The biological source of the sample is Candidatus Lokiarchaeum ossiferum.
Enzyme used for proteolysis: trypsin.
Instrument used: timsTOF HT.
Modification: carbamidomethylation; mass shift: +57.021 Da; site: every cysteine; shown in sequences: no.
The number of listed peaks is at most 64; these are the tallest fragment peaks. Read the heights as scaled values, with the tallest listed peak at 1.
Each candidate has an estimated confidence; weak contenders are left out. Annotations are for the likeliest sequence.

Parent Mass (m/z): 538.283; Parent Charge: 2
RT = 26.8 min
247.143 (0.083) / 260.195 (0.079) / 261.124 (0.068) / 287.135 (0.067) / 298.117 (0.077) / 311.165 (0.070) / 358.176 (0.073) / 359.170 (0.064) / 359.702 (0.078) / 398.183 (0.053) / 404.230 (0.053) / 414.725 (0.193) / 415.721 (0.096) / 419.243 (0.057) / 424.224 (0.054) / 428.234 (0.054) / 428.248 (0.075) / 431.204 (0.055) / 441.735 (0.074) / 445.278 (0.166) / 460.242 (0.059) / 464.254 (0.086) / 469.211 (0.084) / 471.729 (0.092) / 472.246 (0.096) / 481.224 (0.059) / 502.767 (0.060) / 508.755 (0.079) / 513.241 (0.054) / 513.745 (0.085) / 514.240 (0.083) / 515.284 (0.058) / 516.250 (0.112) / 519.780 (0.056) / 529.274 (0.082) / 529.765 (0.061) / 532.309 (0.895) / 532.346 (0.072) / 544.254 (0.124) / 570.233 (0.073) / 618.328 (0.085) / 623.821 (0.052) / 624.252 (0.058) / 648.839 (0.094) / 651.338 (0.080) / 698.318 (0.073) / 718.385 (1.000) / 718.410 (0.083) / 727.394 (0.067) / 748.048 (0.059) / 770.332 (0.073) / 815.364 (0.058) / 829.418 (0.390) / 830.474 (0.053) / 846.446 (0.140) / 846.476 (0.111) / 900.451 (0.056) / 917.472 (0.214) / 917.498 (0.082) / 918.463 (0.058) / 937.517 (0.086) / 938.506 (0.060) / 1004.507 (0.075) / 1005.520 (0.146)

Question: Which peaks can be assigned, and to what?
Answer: 260.20 [y2+], 287.14 [internal SAQ], 358.18 [b4+], 359.70 [y6++], 414.73 [y7-H2O++], 428.25 [y4-NH3+], 445.28 [y4+], 502.77 [y9++], 515.28 [y5-NH3+], 529.27 [parent-H2O++], 529.77 [parent-NH3++], 532.31 [y5+], 544.25 [b5+], 718.39 [y6+], 829.42 [y7-NH3+], 846.45 [y7+], 900.45 [y8-NH3+], 917.47 [y8+], 1004.51 [y9+]

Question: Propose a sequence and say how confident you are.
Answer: {"ASAQWSGQIK": 0.99}